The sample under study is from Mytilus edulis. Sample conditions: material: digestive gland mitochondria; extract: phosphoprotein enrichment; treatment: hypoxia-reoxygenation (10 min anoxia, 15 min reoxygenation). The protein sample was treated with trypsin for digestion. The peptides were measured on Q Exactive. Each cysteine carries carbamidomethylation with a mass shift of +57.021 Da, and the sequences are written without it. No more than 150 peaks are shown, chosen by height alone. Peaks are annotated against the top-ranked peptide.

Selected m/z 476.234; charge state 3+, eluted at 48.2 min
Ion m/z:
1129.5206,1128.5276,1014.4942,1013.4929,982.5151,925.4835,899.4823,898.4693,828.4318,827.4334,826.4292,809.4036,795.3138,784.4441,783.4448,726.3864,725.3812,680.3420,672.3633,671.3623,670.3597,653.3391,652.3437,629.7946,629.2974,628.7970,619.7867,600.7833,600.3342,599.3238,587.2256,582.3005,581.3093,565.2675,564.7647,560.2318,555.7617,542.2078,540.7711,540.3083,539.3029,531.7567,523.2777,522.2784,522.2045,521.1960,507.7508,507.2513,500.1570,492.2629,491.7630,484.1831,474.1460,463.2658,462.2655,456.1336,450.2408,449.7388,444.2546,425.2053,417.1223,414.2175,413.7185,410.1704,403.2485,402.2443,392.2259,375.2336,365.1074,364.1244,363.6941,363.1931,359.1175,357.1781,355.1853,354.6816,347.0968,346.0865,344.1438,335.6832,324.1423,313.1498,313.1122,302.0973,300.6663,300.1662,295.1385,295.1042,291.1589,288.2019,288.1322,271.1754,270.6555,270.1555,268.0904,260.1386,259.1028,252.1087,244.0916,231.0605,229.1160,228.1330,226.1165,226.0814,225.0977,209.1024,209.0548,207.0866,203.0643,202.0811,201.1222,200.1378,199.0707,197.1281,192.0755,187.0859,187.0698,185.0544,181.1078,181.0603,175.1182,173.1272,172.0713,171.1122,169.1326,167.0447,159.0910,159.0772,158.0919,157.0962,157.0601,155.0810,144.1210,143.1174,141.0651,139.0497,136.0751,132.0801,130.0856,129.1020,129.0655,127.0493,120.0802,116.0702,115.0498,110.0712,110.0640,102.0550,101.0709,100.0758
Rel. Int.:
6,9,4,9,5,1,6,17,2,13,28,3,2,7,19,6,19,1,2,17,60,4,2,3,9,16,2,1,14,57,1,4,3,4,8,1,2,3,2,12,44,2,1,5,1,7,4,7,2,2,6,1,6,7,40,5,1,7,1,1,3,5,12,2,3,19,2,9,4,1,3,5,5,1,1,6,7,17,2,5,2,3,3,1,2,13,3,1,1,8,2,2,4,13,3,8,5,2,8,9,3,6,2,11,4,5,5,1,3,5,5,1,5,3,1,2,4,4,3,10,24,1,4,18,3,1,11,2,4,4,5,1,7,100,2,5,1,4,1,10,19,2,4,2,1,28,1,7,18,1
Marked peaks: 143.1174 (a2) | 670.3597 (y6) | 599.3238 (y5) | 462.2655 (y4) | 110.0712 (imm H) | 175.1182 (y1) | 783.4448 (y7) | 129.0655 (int(GA)) | 171.1122 (b2) | 101.0709 (int(GA-CO)) | 671.3623 (y6 iso1) | 346.0865 (int(DDD)) | 898.4693 (y8) | 628.7970 (y12²⁺) | 300.1662 (y5²⁺) | 129.1020 (int(VG-CO)) | 629.2974 (y12²⁺ iso1) | 375.2336 (y3) | 1128.5276 (y10) | 231.0605 (int(DD)) | 1013.4929 (y9) | 244.0916 (int(GAD)) | 564.7647 (y10²⁺) | 288.2019 (y2) | 463.2658 (y4 iso1) | 507.2513 (y9²⁺) | 784.4441 (y7 iso1) | 144.1210 (a2 iso1) | 449.7388 (y8²⁺) | 228.1330 (b3) | 201.1222 (int(SI)) | 209.1024 (int(AH)) | 335.6832 (y6²⁺) | 359.1175 (int(GADD)) | 157.0962 (int(VG)) | 565.2675 (y10²⁺ iso1) | 653.3391 (y6-NH3) | 225.0977 (int(HS)) | 1014.4942 (y9 iso1) | 507.7508 (y9²⁺ iso1) | 187.0698 (int(AD)) | 582.3005 (y5-NH3) | 158.0919 (y1-NH3) | 417.1223 (int(ADDD)) | 629.7946 (y12²⁺ iso2) | 203.0643 (int(DD-CO)) | 581.3093 (y5-H2O) | 181.1078 (int(AH-CO)) | 229.1160 (int(DL)) | 672.3633 (y6 iso2) | 392.2259 (y7²⁺) | 271.1754 (y2-NH3) | 652.3437 (y6-H2O) | 300.6663 (y5²⁺ iso1) | 619.7867 (y12-H2O²⁺) | 344.1438 (int(DDL)) | 555.7617 (y10-H2O²⁺) | 159.0772 (int(AD-CO)) | 302.0973 (int(ADD)) | 291.1589 (y5-H2O²⁺) | 450.2408 (y8²⁺ iso1) | 444.2546 (y4-H2O) | 207.0866 (int(HS-H2O)) | 200.1378 (a3) | 173.1272 (int(SI-CO))
Sequence: AVGADDDLAHSSIR
Est. probability: 99%
Other candidates: -
Modifications: none | Elemental formula: C58H95N19O23 | Calculated monoisotopic mass: 1425.6848 Da | Intensity explained: 61% | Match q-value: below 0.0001 | Organism: Mytilus edulis | Observed mass: 1425.680 Da | Residues whose order the peaks leave open: A1-V2